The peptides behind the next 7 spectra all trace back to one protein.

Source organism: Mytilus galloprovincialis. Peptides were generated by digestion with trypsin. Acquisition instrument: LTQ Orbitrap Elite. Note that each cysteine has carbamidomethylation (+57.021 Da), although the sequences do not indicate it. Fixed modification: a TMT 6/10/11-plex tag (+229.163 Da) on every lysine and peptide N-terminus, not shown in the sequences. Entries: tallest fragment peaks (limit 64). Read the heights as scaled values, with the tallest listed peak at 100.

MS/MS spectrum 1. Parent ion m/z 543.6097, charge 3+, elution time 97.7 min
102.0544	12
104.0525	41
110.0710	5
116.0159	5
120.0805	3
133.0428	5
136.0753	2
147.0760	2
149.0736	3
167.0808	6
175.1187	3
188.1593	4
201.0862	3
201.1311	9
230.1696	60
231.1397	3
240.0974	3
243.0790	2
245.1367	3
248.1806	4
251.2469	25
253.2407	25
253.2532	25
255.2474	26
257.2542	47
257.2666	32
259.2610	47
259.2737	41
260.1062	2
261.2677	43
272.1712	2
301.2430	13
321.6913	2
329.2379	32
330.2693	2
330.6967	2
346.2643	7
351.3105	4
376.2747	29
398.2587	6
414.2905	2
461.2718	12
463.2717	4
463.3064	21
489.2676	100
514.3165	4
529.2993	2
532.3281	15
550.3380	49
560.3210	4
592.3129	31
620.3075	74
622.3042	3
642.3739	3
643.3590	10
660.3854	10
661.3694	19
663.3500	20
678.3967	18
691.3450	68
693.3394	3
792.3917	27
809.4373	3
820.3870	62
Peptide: VCMAEMQSSK
Estimated confidence: 99%
Assignments: 102.0544: immonium E, 104.0525: immonium M, 133.0428: immonium C(cam), 201.0862: internal AE, 230.1696: intact tag, 260.1062: internal MQ, 301.2430: a1, 329.2379: b1, 330.6967: y4-H2O(2+), 376.2747: y1, 461.2718: a2, 463.3064: y2, 489.2676: b2, 532.3281: y3-H2O, 550.3380: y3, 592.3129: a3, 620.3075: b3, 660.3854: y4-H2O, 661.3694: y4-NH3, 663.3500: a4, 678.3967: y4, 691.3450: b4, 792.3917: a5, 809.4373: y5, 820.3870: b5

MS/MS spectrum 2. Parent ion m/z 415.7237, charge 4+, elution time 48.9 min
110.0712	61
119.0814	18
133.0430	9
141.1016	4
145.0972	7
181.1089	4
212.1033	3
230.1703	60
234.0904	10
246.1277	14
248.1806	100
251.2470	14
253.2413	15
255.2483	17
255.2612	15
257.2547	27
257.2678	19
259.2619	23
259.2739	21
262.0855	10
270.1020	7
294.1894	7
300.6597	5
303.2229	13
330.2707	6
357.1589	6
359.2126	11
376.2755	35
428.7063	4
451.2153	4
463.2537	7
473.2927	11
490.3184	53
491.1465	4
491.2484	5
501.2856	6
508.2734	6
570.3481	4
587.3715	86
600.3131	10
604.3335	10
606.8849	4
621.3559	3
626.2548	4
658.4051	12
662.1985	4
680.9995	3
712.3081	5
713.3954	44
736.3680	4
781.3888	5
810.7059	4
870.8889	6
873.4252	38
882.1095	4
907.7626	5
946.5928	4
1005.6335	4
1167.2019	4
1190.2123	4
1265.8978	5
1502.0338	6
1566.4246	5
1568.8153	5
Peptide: TCITCHAPNK
Estimated confidence: 99%
Assignments: 110.0712: immonium H, 133.0430: immonium C(cam), 230.1703: intact tag, 294.1894: y3(2+), 303.2229: a1, 376.2755: y1, 463.2537: a2, 473.2927: y2-NH3, 490.3184: y2, 491.2484: b2, 570.3481: y3-NH3, 587.3715: y3, 604.3335: b3, 658.4051: y4

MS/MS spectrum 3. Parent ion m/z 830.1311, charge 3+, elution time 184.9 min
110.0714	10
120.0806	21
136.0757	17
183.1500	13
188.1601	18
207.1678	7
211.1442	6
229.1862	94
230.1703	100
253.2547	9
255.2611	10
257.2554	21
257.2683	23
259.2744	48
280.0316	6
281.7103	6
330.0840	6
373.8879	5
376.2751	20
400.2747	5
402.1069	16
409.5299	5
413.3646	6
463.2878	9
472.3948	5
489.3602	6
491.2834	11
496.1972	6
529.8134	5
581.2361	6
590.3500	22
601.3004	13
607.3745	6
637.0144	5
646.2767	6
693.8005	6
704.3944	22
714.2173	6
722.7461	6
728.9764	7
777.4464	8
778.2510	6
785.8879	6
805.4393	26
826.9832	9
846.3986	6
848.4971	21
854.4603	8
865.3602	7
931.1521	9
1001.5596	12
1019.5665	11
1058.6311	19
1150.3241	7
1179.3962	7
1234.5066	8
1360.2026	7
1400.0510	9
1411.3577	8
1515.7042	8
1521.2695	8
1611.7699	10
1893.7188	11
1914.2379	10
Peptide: NFVNTLTFYTPITEELK
Estimated confidence: 99%
Assignments: 120.0806: immonium F, 136.0757: immonium Y, 230.1703: intact tag, 376.2751: y1, 463.2878: a2, 489.3602: y2, 491.2834: b2, 529.8134: y7(2+), 590.3500: b3, 704.3944: b4, 777.4464: a5, 805.4393: b5, 848.4971: y5, 1001.5596: b7-H2O, 1019.5665: b7, 1058.6311: y7

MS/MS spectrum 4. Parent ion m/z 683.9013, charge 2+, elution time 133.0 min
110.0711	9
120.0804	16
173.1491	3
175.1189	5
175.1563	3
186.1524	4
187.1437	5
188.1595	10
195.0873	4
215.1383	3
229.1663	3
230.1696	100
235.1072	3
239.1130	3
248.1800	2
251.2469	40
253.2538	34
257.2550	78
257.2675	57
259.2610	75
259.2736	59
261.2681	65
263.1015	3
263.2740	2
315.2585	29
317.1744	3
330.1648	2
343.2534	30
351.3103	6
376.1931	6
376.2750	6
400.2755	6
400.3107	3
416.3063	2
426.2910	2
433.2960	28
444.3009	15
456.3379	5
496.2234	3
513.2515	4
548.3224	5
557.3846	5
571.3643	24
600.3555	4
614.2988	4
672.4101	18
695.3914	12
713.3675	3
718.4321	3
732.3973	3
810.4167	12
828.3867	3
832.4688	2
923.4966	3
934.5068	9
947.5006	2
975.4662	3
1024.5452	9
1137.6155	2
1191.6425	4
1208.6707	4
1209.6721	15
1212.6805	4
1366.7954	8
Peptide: ITIDFDGK
Estimated confidence: 99%
Assignments: 120.0804: immonium F, 230.1696: intact tag, 315.2585: a1, 330.1648: internal TID, 343.2534: b1, 376.2750: y1, 416.3063: a2, 426.2910: b2-H2O, 433.2960: y2, 444.3009: b2, 548.3224: y3, 557.3846: b3, 672.4101: b4, 695.3914: y4, 810.4167: y5, 923.4966: y6, 934.5068: b6, 1024.5452: y7, 1366.7954: parent

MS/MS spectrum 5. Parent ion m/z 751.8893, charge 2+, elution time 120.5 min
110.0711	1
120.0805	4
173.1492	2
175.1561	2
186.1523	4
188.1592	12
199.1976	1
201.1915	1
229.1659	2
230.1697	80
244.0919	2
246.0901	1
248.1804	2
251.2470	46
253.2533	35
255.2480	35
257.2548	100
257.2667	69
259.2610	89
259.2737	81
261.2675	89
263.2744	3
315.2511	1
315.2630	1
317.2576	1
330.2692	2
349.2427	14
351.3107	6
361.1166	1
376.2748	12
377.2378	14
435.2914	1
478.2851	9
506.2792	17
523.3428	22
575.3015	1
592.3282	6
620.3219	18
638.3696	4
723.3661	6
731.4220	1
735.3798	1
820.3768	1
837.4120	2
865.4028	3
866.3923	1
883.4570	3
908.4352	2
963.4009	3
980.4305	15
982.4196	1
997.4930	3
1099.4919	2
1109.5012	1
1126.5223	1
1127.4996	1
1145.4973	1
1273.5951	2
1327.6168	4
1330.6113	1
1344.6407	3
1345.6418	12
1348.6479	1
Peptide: FENMNDFK
Estimated confidence: 99%
Assignments: 120.0805: immonium F, 230.1697: intact tag, 349.2427: a1, 376.2748: y1, 377.2378: b1, 478.2851: a2, 506.2792: b2, 523.3428: y2, 592.3282: a3, 620.3219: b3, 638.3696: y3, 735.3798: y4-NH3, 837.4120: a5, 865.4028: b5, 883.4570: y5, 963.4009: b6-NH3, 980.4305: b6, 997.4930: y6, 1127.4996: b7

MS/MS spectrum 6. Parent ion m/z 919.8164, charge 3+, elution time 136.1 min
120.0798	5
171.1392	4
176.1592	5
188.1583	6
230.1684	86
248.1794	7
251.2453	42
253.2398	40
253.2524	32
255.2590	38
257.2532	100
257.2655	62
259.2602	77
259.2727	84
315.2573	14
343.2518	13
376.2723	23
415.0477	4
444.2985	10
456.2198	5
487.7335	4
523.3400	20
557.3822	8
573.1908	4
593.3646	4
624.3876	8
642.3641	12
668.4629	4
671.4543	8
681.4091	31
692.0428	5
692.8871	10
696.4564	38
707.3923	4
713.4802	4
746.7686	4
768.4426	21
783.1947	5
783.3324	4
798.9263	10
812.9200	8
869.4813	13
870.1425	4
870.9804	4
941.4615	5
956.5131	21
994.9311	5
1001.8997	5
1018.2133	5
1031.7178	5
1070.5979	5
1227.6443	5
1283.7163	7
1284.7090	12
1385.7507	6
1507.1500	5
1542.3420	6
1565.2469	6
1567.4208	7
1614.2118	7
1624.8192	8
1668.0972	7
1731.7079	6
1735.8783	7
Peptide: ITIRPPFNDEM(ox)ELSTSGTFK
Estimated confidence: 99%
Assignments: 120.0798: immonium F, 230.1684: intact tag, 315.2573: a1, 343.2518: b1, 376.2723: y1, 444.2985: b2, 456.2198: internal PPFN, 523.3400: y2, 557.3822: b3, 624.3876: y3, 642.3641: b9(2+), 681.4091: y4, 696.4564: b4-NH3, 713.4802: b4, 768.4426: y5, 869.4813: y6, 956.5131: y7, 1283.7163: b9

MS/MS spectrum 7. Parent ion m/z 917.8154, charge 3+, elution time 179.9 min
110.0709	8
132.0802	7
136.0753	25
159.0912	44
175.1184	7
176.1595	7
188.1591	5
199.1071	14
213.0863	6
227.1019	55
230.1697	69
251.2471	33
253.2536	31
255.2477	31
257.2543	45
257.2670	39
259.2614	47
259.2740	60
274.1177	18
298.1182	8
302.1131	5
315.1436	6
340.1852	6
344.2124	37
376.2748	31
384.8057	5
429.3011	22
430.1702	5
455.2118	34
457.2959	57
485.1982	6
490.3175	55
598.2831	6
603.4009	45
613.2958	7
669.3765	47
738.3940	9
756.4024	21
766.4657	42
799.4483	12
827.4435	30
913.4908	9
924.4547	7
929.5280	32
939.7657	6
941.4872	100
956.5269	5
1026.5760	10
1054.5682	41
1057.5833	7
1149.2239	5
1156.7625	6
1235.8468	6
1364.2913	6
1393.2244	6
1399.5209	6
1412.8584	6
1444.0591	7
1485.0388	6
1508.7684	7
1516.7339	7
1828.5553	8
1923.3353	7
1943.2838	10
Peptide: NLPDSANLPEIDWQYYINK
Estimated confidence: 99%
Assignments: 136.0753: immonium Y, 159.0912: immonium W, 199.1071: internal PE-CO, 213.0863: internal PD, 227.1019: internal PE, 230.1697: intact tag, 274.1177: internal DW-CO, 302.1131: internal DW, 315.1436: internal WQ, 340.1852: internal LPE, 344.2124: b1, 376.2748: y1, 429.3011: a2, 430.1702: internal DWQ, 455.2118: internal PEID, 457.2959: b2, 485.1982: internal PDSAN, 490.3175: y2, 598.2831: internal PDSANL, 603.4009: y3, 669.3765: b4, 738.3940: b5-H2O, 756.4024: b5, 766.4657: y4, 799.4483: a6, 827.4435: b6, 913.4908: a7, 924.4547: b7-NH3, 929.5280: y5, 941.4872: b7, 1026.5760: a8, 1054.5682: b8, 1057.5833: y6, 1508.7684: b12

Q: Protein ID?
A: VWFD domain-containing protein (MGAL_10B075027, A0A8B6DL53).